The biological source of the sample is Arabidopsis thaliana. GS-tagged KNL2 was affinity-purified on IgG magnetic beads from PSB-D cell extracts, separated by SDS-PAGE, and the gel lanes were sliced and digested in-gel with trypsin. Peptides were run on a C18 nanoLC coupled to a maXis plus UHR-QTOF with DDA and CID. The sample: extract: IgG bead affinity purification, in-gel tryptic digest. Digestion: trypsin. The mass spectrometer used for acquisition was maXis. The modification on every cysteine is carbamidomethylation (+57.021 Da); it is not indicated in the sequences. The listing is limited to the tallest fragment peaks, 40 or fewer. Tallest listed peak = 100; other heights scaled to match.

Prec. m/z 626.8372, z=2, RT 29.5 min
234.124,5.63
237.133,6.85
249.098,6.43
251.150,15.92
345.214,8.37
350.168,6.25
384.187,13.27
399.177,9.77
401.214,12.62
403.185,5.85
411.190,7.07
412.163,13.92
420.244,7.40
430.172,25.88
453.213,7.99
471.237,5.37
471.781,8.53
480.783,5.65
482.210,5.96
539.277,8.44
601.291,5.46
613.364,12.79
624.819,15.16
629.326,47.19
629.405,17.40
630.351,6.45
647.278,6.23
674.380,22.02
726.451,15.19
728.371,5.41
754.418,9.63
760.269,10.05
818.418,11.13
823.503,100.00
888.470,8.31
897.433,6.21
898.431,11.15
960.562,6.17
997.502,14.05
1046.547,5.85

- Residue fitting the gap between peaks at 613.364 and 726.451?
  Here the gap is 113.087, a match for leucine or isoleucine (L/I) with its residue mass of 113.084.

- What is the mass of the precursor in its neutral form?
  The neutral mass is 1251.660 Da, from (m/z − 1.00728) × 2.

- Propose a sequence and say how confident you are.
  {"YEHPLLVPER": "99%"}

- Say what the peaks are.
  y3 (401.214), y5 (613.364), y6 (726.451), y7 (823.503), y8 (960.562), y8++ (480.783), b3 (430.172), y3-NH3 (384.187), y8-H2O++ (471.781), b3-H2O (412.163)

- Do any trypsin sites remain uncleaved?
  No, none.

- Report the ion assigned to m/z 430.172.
  m/z 430.172 is assigned as b3, that is, the first 3 residues (YEH), charge 1+.